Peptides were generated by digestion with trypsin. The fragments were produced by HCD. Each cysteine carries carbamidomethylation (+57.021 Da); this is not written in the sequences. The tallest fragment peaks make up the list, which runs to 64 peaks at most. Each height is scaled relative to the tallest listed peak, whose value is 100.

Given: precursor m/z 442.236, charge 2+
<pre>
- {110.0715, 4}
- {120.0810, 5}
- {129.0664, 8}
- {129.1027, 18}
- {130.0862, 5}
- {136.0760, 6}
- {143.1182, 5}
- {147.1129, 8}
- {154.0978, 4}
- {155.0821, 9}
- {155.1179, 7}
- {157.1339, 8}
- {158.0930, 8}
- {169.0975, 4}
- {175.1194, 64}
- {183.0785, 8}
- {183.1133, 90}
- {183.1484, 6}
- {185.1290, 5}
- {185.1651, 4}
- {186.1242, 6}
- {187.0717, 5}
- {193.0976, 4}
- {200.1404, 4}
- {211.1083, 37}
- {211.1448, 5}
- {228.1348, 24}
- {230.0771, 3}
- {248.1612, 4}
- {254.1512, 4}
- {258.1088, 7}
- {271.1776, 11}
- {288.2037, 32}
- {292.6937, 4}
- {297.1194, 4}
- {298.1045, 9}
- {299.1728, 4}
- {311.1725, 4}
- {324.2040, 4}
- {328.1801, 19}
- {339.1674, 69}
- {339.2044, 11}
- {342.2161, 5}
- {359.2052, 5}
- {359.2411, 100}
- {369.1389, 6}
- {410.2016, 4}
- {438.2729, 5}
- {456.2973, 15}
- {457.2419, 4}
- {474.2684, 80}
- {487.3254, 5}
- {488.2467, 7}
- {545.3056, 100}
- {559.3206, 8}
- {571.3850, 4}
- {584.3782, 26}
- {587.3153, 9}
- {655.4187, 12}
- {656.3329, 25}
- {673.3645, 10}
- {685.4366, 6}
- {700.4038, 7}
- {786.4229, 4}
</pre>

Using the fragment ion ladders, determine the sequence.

The 2+ precursor at m/z 442.236 corresponds to a neutral mass of 882.457 Da.

y ladder, read from the C-terminal end, beginning with water plus a proton (19.018):
y1 175.1194: +156.1016 = R
y2 288.2037: +113.0843 = L/I
y3 359.2411: +71.0374 = A
y4 474.2684: +115.0273 = D
y5 545.3056: +71.0372 = A
y6 673.3645: +128.0589 = Q
Final y -> MH+: 210.10 = unidentified residues

We read the b series from the N-terminus, starting from a proton (1.007):
b 211.1083: +210.1010 = unidentified residues
b 339.1674: +128.0591 = Q
b 410.2016: +71.0342 = A

So far the sequence reads [210.1010]QADALR, with masses in place of the unread parts. L = Leu or Ile.

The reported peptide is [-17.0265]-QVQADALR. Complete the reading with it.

210.1010: [-17.0265]-QV, 210.100 by calculation
The peptide's calculated mass is 882.456 Da.

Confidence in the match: secure, 99%
Identified fragments: 175.1194 y1 | 288.2037 y2 | 359.2411 y3 | 474.2684 y4 | 545.3056 y5 | 673.3645 y6 | 211.1083 b2 | 339.1674 b3 | 410.2016 b4 | 158.0930 y1-NH3 | 271.1776 y2-NH3 | 342.2161 y3-NH3 | 457.2419 y4-NH3 | 656.3329 y6-NH3 | 328.1801 y6-H2O++ | 193.0976 b2-H2O | 183.1133 a2 | 311.1725 a3 | 157.1339 int. AL-CO | 185.1290 int. AL | 187.0717 int. AD | 200.1404 int. VQ-CO | 228.1348 int. VQ | 258.1088 int. ADA | 299.1728 int. VQA